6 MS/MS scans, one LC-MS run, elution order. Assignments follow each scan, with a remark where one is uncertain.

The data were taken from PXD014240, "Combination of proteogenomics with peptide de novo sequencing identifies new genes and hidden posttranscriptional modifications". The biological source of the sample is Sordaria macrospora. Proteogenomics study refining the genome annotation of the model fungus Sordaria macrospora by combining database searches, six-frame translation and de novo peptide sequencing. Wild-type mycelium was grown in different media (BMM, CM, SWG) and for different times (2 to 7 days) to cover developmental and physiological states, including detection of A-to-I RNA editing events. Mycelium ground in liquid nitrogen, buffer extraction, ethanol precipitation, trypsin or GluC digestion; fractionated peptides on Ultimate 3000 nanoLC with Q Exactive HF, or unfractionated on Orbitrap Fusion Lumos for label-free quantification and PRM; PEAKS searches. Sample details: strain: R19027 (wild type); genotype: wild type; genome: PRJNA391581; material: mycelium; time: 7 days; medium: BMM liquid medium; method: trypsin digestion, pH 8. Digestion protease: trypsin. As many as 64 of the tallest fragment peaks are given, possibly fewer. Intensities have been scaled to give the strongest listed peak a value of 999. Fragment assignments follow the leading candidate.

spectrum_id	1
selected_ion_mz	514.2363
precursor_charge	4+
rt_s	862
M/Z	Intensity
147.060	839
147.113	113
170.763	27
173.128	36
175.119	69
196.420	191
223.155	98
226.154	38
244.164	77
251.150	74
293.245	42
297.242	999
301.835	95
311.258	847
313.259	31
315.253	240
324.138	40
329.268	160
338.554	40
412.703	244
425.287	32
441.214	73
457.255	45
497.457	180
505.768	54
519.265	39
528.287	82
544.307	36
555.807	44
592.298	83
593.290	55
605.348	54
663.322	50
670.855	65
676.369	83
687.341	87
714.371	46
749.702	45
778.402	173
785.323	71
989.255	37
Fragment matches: no ion series assigned
Proposed peptide: unassigned
Measured neutral mass: 2052.916 Da

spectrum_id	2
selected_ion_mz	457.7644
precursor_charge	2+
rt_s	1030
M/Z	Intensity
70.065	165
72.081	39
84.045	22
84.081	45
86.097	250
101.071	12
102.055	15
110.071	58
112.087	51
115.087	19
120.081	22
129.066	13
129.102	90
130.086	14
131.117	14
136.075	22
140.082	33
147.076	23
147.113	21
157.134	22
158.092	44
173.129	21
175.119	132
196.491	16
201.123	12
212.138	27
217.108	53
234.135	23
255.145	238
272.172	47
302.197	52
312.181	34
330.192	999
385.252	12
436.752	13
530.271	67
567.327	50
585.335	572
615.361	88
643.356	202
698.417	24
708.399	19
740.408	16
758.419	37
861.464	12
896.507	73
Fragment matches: no ion series assigned
Proposed peptide: none found
Measured neutral mass: 913.514 Da

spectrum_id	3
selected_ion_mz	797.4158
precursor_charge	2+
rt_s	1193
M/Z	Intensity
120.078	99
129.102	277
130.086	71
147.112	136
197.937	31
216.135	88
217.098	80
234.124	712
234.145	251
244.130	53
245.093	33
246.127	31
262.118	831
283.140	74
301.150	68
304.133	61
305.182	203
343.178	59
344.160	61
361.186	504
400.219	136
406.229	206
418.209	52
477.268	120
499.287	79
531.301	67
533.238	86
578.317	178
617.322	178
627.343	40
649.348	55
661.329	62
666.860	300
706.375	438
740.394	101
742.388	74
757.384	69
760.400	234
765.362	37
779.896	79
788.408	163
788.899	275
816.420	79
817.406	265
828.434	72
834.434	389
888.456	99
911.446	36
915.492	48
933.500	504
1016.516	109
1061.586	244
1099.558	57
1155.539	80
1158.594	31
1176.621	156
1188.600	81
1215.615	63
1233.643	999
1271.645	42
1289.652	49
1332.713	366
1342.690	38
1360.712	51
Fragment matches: no ion series assigned
Proposed peptide: not identified
Measured neutral mass: 1592.817 Da

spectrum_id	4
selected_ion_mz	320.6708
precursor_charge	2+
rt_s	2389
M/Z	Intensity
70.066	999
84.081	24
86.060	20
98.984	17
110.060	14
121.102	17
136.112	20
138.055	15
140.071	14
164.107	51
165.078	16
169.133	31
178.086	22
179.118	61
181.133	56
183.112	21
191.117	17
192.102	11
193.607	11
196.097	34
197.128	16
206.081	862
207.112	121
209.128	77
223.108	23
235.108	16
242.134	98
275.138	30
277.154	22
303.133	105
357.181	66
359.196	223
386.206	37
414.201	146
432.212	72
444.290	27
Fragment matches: no ion series assigned
Proposed peptide: unknown
Measured neutral mass: 639.327 Da

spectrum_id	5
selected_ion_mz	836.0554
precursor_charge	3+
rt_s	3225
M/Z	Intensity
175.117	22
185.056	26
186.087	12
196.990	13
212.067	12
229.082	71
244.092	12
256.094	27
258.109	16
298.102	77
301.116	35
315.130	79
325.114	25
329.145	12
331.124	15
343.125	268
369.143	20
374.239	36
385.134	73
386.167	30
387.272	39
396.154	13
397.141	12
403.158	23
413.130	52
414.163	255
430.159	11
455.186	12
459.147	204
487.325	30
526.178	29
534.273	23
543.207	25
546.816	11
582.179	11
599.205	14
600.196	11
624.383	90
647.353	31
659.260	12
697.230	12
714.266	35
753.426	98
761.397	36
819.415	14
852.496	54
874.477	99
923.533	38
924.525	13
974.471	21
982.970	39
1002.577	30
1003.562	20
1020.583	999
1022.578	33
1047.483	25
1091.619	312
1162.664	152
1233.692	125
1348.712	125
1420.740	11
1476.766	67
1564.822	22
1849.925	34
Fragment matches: no ion series assigned
Proposed peptide: no reliable match
Measured neutral mass: 2505.144 Da

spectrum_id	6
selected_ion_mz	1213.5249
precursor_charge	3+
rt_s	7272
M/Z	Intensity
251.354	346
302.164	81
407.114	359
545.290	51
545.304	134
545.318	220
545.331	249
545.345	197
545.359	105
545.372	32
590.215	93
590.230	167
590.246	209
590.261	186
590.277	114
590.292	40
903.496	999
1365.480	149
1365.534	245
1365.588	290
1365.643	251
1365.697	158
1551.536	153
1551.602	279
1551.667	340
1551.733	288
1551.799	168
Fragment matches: no ion series assigned
Proposed peptide: no confident match
Measured neutral mass: 3637.553 Da